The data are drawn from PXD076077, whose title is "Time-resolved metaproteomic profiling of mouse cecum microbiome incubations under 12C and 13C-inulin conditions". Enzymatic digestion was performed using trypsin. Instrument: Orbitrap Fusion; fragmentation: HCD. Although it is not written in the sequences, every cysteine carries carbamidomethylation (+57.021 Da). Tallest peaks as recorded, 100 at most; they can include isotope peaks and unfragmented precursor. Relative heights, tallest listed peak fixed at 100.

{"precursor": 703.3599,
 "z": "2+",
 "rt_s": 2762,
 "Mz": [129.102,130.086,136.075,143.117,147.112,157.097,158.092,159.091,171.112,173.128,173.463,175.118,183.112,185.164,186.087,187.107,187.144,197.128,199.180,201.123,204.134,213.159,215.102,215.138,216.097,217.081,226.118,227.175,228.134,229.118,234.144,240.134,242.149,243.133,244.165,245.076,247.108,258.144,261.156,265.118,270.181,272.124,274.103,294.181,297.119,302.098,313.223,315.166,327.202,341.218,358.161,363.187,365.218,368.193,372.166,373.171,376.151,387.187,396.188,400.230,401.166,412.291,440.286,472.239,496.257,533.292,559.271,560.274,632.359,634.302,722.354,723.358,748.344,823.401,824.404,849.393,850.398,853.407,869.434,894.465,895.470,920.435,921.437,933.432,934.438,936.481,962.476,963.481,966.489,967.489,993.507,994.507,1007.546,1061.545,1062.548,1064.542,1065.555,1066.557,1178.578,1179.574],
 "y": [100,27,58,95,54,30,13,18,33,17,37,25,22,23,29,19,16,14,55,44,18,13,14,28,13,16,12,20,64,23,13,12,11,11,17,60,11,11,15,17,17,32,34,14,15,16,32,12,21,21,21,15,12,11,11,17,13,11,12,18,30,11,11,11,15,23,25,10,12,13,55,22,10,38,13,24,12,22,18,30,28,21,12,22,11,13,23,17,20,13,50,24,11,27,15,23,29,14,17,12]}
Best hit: GVANAGLTPEMAFK
ID confidence: 0.99
Precursor error: -1.3 ppm; Backbone bonds with an ion: 11 of 13; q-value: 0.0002; Measured neutral mass: 1404.705 Da; Residues the ladder does not order: G1-V2, P9-E10
Marked peaks:
147.11 y1
294.18 y2
365.22 y3
496.26 y4
722.35 y6
823.40 y7
936.48 y8
993.51 y9
1064.54 y10
1178.58 y11
157.10 b2
228.13 b3
130.09 y1-NH3
396.19 b5-NH3
129.10 a2
242.15 int AGL
723.36 y6 iso1
824.40 y7 iso1
994.51 y9 iso1
1065.56 y10 iso1
1066.56 y10 iso2
1179.57 y11 iso1